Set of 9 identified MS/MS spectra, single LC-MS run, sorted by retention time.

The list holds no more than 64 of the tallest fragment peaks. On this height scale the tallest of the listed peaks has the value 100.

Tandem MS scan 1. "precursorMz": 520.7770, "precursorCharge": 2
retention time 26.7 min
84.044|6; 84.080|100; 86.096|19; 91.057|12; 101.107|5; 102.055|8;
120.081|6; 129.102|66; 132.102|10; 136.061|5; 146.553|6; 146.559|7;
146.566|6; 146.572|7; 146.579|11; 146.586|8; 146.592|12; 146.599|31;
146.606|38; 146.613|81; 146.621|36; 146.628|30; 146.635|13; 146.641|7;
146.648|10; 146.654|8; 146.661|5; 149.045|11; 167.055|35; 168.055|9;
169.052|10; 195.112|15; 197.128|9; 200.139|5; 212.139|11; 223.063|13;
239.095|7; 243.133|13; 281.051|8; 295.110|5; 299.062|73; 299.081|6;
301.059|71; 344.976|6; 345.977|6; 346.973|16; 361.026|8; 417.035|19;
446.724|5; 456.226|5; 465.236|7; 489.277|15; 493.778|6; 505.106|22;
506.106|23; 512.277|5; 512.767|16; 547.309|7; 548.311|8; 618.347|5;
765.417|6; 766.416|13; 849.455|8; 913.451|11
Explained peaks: 84.080 [immonium K-NH3] | 86.096 [immonium L/I] | 243.133 [y2-H2O] | 212.139 [b2-CH4SO] | 132.102 [y1] | 102.055 [immonium E] | 547.309 [y5] | 84.044 [immonium E-H2O] | 120.081 [immonium F] | 765.417 [y7] | 618.347 [y6] | 101.107 [a1]
Best hit: KM(ox)FAKGTEI (prob. 90%)

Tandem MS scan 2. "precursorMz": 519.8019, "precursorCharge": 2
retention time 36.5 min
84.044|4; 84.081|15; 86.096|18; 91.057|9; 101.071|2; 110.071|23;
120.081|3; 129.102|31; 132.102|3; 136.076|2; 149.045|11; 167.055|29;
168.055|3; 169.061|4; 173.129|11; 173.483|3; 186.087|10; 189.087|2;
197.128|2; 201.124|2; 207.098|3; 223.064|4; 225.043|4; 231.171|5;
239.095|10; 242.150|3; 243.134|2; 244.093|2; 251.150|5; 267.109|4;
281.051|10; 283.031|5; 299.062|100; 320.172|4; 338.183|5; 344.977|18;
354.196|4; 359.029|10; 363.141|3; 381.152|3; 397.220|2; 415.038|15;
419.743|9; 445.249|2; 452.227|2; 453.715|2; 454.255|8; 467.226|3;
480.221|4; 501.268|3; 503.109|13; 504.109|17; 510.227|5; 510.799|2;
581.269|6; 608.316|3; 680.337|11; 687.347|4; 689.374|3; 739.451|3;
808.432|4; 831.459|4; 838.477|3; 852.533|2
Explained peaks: 110.071 [immonium H] | 86.096 [immonium L/I] | 84.081 [immonium K-NH3] | 173.129 [a2] | 680.337 [b6] | 419.743 [y7^2] | 454.255 [b8^2] | 581.269 [b5] | 338.183 [b3] | 231.171 [y2] | 320.172 [b3-H2O] | 808.432 [b7] | 84.044 [immonium E-H2O] | 480.221 [int. HENV] | 132.102 [y1] | 467.226 [b4] | 381.152 [int. HEN] | 363.141 [int. HEN-H2O] | 838.477 [y7] | 445.249 [b8-H2O^2] | 510.799 [p-H2O^2] | 201.124 [b2]
Best hit: SIHENVKVL (prob. 99%)

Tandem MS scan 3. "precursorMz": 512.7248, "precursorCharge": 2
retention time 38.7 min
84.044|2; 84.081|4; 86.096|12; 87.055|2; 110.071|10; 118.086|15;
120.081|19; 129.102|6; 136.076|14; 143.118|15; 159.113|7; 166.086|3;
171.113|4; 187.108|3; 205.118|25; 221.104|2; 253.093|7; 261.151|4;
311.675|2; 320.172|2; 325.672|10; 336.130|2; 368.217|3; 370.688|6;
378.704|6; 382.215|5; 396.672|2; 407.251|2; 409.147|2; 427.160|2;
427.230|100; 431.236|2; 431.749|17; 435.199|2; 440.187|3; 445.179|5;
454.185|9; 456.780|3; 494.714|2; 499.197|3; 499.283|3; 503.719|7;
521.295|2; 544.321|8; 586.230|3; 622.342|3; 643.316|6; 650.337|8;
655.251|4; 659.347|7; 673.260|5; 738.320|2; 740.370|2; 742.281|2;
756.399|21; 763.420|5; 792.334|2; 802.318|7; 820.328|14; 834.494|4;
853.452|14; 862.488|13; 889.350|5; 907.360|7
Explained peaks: 205.118 [y2] | 120.081 [immonium F] | 118.086 [y1] | 820.328 [b7] | 110.071 [immonium H] | 454.185 [b8^2] | 503.719 [p-H2O^2] | 907.360 [b8] | 802.318 [b7-H2O] | 673.260 [b6] | 445.179 [b8-H2O^2] | 889.350 [b8-H2O] | 655.251 [b6-H2O] | 586.230 [b5] | 499.197 [b4] | 187.108 [y2-H2O] | 792.334 [a7] | 320.172 [b3-CH4SO] | 427.160 [int. HDSS] | 435.199 [b4-CH4SO]
Best hit: VM(ox)HDSSFSV (prob. 99%)

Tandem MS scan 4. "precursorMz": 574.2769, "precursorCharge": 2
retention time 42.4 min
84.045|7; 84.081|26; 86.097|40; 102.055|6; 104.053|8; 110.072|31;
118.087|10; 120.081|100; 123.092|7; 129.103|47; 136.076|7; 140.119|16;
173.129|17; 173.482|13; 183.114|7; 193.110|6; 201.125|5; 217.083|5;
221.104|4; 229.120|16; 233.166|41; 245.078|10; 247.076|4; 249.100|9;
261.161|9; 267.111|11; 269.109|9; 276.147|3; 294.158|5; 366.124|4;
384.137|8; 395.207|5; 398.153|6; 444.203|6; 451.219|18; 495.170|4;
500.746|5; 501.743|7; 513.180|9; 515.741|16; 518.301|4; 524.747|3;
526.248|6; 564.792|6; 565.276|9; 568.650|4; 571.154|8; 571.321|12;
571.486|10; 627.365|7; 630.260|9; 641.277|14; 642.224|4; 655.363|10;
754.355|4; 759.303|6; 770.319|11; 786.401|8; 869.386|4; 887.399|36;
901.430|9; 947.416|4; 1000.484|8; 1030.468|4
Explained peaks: 120.081 [immonium F] | 233.166 [a2] | 86.097 [immonium L/I] | 887.399 [y7] | 110.072 [immonium H] | 84.081 [immonium K-NH3] | 451.219 [b7^2] | 515.741 [b8^2] | 229.120 [y2-H2O] | 267.111 [int. EH] | 245.078 [int. DE] | 655.363 [b5] | 118.087 [y1] | 630.260 [y5] | 901.430 [b7] | 565.276 [p-H2O^2] | 261.161 [b2] | 249.100 [int. EH-H2O] | 269.109 [int. HM] | 513.180 [int. EHMD] | 1000.484 [y8] | 786.401 [b6] | 104.053 [immonium M] | 384.137 [int. HMD] | 84.045 [immonium E-H2O] | 627.365 [a5] | 102.055 [immonium E] | 759.303 [y6] | 398.153 [int. EHM] | 526.248 [int. KEHM] | 444.203 [y7^2] | 217.083 [int. DE-CO] | 395.207 [int. KEH] | 500.746 [y8^2] | 1030.468 [b8] | 869.386 [y7-H2O] | 247.076 [int. MD] | 518.301 [b4]
Best hit: FLKEHMDEV (prob. 99%)

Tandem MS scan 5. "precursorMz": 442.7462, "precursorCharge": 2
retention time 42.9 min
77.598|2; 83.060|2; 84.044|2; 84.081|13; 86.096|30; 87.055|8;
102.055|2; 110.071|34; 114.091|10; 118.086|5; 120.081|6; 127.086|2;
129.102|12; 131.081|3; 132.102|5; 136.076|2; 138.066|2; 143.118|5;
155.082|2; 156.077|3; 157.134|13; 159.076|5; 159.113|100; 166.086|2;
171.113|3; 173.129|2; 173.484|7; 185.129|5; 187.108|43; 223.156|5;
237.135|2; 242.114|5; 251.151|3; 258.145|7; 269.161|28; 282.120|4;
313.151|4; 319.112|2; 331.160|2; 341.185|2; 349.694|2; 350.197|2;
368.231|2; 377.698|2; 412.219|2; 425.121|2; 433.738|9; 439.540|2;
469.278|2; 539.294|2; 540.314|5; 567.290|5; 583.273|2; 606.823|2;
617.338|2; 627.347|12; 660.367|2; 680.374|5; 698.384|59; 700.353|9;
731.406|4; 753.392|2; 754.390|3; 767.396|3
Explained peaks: 159.113 [a2] | 698.384 [y7] | 187.108 [b2] | 110.071 [immonium H] | 86.096 [immonium L/I] | 269.161 [y2] | 627.347 [y6] | 114.091 [y1-H2O] | 433.738 [p-H2O^2] | 258.145 [b3] | 540.314 [y5] | 132.102 [y1] | 159.076 [int. AS] | 680.374 [y7-H2O] | 143.118 [int. VA-CO] | 251.151 [y2-H2O] | 131.081 [int. AS-CO] | 171.113 [int. VA] | 469.278 [y4] | 368.231 [y3] | 349.694 [y7^2] | 331.160 [int. ASAT] | 753.392 [b8] | 237.135 [int. VH]
Best hit: SVASATVHI (prob. 99%)

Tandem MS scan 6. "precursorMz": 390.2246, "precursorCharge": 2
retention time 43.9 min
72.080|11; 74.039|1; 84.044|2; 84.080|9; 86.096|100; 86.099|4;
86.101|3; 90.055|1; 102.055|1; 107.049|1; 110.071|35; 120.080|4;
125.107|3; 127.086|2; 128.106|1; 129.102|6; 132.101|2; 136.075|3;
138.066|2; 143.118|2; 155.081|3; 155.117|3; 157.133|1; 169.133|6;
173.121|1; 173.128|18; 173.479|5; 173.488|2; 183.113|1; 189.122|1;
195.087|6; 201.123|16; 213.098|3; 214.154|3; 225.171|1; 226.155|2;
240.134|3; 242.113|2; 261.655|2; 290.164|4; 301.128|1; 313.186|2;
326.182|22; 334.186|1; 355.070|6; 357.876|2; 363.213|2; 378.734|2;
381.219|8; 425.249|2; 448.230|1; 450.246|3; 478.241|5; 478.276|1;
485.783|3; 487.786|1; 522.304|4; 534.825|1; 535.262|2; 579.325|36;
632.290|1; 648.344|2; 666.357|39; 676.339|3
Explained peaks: 86.096 [immonium L/I] | 666.357 [y7] | 579.325 [y6] | 110.071 [immonium H] | 326.182 [y3] | 173.128 [a2] | 201.123 [b2] | 72.080 [immonium V] | 381.219 [p-H2O^2] | 195.087 [int. HG] | 290.164 [y6^2] | 522.304 [y5] | 155.081 [int. GP] | 240.134 [b3-H2O] | 127.086 [int. GP-CO] | 242.113 [int. SGP] | 261.655 [y5^2] | 132.101 [y1] | 425.249 [y4] | 648.344 [b7] | 334.186 [int. PVH] | 189.122 [y2] | 183.113 [b2-H2O]
Best hit: LSGPVHGL (prob. 99%)

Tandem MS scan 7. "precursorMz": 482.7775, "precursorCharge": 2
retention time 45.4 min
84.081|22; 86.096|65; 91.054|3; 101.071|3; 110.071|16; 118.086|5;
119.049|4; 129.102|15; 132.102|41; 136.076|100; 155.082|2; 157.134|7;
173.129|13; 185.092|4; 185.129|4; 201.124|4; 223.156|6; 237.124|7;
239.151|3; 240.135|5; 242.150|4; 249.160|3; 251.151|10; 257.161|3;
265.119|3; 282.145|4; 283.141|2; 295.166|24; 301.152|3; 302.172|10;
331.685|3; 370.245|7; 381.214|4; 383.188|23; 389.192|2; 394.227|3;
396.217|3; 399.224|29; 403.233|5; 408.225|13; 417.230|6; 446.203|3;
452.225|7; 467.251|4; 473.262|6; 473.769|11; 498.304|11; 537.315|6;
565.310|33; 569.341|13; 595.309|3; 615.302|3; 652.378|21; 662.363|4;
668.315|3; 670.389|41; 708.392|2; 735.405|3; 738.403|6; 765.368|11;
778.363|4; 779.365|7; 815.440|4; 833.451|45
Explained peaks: 136.076 [immonium Y] | 86.096 [immonium L/I] | 833.451 [b8] | 132.102 [y1] | 670.389 [b7] | 295.166 [y2] | 84.081 [immonium K-NH3] | 652.378 [b7-H2O] | 408.225 [b8-H2O^2] | 569.341 [b6] | 498.304 [b5] | 473.769 [p-H2O^2] | 370.245 [b3] | 237.124 [int. TY-CO] | 417.230 [b8^2] | 240.135 [b2-NH3] | 815.440 [b8-H2O] | 242.150 [int. QI] | 467.251 [y4] | 257.161 [b2] | 239.151 [b2-H2O] | 396.217 [y3] | 265.119 [int. TY] | 595.309 [y6] | 301.152 [int. GAAT] | 101.071 [immonium Q] | 708.392 [y7]
Best hit: KQIGAATYI (prob. 99%)

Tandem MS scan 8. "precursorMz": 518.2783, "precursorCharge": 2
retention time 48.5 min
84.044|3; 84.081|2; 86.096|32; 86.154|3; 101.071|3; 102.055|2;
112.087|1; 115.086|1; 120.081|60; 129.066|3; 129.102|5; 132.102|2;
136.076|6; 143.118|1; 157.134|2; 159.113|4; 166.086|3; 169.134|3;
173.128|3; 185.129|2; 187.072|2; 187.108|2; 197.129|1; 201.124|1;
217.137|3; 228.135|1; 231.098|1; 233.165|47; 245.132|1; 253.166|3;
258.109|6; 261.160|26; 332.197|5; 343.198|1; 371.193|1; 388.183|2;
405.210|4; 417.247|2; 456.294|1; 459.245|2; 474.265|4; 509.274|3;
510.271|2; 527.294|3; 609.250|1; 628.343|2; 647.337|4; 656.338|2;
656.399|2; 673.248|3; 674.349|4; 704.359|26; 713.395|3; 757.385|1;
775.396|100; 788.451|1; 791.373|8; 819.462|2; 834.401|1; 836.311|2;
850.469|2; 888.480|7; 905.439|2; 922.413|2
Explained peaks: 775.396 [y7] | 120.081 [immonium F] | 233.165 [a2] | 86.096 [immonium L/I] | 261.160 [b2] | 704.359 [y6] | 888.480 [y8] | 258.109 [int. AGE] | 332.197 [b3] | 647.337 [y5] | 405.210 [y3] | 84.044 [immonium E-H2O] | 129.066 [int. AG] | 509.274 [p-H2O^2] | 101.071 [int. AG-CO] | 157.134 [int. LA-CO] | 102.055 [y1-H2O] | 187.072 [int. GE] | 388.183 [y3-NH3] | 185.129 [int. LA] | 112.087 [immonium R-NH3] | 231.098 [y2-H2O] | 371.193 [int. LAGE] | 757.385 [y7-H2O]
Best hit: FLAGEIRET (prob. 99%)

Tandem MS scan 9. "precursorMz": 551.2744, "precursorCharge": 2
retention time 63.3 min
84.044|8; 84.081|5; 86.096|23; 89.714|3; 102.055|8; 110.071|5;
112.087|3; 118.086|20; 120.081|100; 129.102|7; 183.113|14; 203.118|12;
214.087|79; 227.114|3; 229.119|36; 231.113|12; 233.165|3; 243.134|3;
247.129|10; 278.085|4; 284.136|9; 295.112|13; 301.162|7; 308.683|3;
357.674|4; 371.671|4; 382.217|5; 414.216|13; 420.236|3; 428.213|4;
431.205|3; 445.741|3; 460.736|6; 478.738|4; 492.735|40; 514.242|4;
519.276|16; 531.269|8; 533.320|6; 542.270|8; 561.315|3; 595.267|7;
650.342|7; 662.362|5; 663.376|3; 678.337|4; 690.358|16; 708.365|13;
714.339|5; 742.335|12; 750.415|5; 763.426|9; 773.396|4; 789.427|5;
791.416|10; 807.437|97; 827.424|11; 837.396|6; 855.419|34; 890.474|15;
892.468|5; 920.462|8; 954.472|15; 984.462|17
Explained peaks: 120.081 [immonium F] | 807.437 [y7] | 492.735 [b8^2] | 229.119 [y2-H2O] | 855.419 [b7] | 86.096 [immonium L/I] | 118.086 [y1] | 984.462 [b8] | 519.276 [p-CH4SO^2] | 890.474 [y8-CH4SO] | 954.472 [y8] | 295.112 [b2] | 231.113 [b2-CH4SO] | 742.335 [b6] | 827.424 [a7] | 247.129 [y2] | 791.416 [b7-CH4SO] | 84.044 [immonium E-H2O] | 531.269 [b5-CH4SO] | 102.055 [immonium E] | 920.462 [b8-CH4SO] | 542.270 [p-H2O^2] | 595.267 [b5] | 301.162 [int. GSR] | 750.415 [y6] | 714.339 [a6] | 789.427 [y7-H2O] | 428.213 [b7^2] | 678.337 [b6-CH4SO] | 371.671 [b6^2] | 243.134 [int. IE] | 112.087 [immonium R-NH3]
Best hit: FM(ox)GSRFIEV (prob. 99%)

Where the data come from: Sample species: Homo sapiens. Protease treatment was omitted before the peptides were measured. Instrument = Orbitrap Fusion; fragmentation = HCD.